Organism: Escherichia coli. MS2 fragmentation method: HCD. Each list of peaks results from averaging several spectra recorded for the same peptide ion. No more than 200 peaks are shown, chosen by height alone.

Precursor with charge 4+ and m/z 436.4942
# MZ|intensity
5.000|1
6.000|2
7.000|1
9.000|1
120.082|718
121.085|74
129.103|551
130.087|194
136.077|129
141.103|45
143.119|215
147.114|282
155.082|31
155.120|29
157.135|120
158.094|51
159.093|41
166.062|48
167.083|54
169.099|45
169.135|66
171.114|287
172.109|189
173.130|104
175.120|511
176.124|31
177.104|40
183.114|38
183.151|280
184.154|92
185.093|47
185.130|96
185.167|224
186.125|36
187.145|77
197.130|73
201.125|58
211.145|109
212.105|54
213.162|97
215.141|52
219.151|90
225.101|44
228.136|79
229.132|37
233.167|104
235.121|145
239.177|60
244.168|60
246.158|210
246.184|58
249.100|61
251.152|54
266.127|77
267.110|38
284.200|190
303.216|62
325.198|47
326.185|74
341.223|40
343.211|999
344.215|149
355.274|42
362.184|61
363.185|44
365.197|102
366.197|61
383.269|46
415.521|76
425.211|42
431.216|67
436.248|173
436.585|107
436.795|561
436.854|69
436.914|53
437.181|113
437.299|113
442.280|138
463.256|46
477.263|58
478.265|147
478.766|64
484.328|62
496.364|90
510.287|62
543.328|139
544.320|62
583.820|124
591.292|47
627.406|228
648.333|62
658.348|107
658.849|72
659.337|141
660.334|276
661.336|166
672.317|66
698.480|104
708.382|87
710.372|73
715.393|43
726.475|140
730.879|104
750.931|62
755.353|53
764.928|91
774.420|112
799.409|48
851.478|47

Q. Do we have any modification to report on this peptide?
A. No modification to report.

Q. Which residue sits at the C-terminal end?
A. Arginine, R.

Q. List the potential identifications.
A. {"VALVQPHEPGATTVPAR": "99%"}

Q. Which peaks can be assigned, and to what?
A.
143.119	a2
158.094	y1-NH3
171.114	b2
172.109	y3++
175.120	y1
176.124	y1 13C
229.132	y2-NH3
246.158	y2
284.200	b3
325.198	y3-H2O
326.185	y3-NH3
341.223	int(LVQ)
343.211	y3
344.215	y3 13C
355.274	a4
363.185	int(QPH)
383.269	b4
442.280	y4
477.263	b9-H2O++
543.328	y5
851.478	y9-H2O

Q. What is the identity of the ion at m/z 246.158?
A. Assignment for m/z 246.158: y2, i.e. the last 2 residues (AR), charge 1+.

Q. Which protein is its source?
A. Beta sliding clamp (dnaN, P0A988), residues 57 to 73.

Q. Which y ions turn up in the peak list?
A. y1, y2, y3, y4 and y5.